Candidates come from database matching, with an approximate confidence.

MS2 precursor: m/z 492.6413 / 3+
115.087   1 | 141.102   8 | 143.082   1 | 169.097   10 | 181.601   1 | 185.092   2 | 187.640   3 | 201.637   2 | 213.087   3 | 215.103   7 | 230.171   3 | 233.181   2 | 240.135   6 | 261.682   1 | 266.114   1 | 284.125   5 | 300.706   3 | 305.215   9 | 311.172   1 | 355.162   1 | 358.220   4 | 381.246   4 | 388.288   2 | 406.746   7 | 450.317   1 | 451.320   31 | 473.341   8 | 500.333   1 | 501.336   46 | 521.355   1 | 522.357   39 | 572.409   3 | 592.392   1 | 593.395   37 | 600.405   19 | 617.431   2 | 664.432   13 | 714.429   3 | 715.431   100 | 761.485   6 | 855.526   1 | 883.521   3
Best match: [TMTpro]-PVVDPAAAK[TMTpro] (very high)
Molecular formula: C55[13C]14H116N12[15N]4O18
Backbone bonds with an ion: 7 of 8
From protein: Anamorsin (Ciapin1, Q8WTY4)
Protein positions: 186-194
Species: Mus musculus
Observed mass: 1474.902 Da
Residues the ladder does not order: P1-V2
Assigned peaks: {"715.431": "b4+", "501.336": "b2+", "522.357": "y2+", "593.395": "y3+", "451.320": "y1+", "600.405": "b3+", "664.432": "y4+", "169.097": "PA internal", "305.215": "cleaved tag", "141.102": "PA-CO internal", "473.341": "a2+", "215.103": "VD internal", "240.135": "PAA internal", "761.485": "y5+", "284.125": "DPA internal", "381.246": "y5++", "572.409": "a3+", "883.521": "b6+", "213.087": "DP internal", "185.092": "DP-CO internal", "355.162": "DPAA internal", "311.172": "PAAA internal", "115.087": "AA-CO internal", "143.082": "AA internal", "855.526": "a6+", "261.682": "y2++"}

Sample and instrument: The sample was prepared from Mus musculus. The sample: multiplex: pooled TMTpro-16plex channels of mixed experimental conditions. Peptides were produced with trypsin as the protease. MS2 spectra: HCD, acquired on Orbitrap Eclipse.